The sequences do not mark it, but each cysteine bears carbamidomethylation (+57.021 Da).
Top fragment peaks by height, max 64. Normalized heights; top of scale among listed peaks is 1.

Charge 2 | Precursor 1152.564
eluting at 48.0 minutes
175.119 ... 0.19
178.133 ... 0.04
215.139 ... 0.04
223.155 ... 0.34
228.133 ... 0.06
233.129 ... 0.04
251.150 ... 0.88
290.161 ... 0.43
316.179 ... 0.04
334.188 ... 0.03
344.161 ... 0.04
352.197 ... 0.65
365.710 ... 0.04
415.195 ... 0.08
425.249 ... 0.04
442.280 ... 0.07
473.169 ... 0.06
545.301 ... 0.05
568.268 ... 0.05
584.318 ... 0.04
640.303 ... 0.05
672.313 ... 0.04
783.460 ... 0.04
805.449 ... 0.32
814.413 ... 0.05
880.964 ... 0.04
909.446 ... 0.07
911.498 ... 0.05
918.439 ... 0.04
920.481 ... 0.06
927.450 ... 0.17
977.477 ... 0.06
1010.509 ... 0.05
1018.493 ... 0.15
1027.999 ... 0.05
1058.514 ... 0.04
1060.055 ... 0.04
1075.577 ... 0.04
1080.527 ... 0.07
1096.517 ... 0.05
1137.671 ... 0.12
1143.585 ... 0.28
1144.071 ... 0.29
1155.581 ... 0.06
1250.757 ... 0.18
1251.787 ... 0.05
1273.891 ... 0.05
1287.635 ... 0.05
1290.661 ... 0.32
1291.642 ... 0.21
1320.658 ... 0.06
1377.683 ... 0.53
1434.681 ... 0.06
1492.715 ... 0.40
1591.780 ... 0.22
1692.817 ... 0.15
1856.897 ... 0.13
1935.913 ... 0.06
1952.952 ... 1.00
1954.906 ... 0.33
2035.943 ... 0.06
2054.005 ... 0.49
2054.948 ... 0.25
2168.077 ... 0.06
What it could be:
1. HLTPYTVDSPICDFLELQR | high, 90%
Modifications: only the fixed ones | Molecular formula: C103H158N26O32S | Theoretical neutral mass: 2303.1256 Da | Backbone bonds with an ion: 12 of 18 | Organism: Homo sapiens | Neutral mass: 2303.113 Da | Order taken from the database: H1-L2, P4-Y5, P10-I11, F14-L15, E16-Q18
Matched peaks:
* 175.119 = y1
* 215.139 = int(LT)
* 223.155 = a2
* 251.150 = b2
* 334.188 = b3-H2O
* 352.197 = b3
* 545.301 = y4
* 805.449 = y6
* 909.446 = b8-H2O
* 920.481 = y7
* 927.450 = b8
* 1018.493 = y17-H2O²⁺
* 1080.527 = y8
* 1143.585 = p-H2O²⁺
* 1144.071 = p-NH3²⁺
* 1290.661 = y10
* 1377.683 = y11
* 1492.715 = y12
* 1591.780 = y13
* 1692.817 = y14
* 1935.913 = y16-NH3
* 1952.952 = y16
* 2035.943 = y17-H2O
* 2054.005 = y17

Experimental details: Species sampled: Homo sapiens. Recorded for this sample: run type: fraction series; strain: Hep3B; material: cells; health: hepatocellular carcinoma; method: Q Exactive, data-dependent LC-MS/MS; fraction: fraction 11. The peptide ions were fragmented by HCD.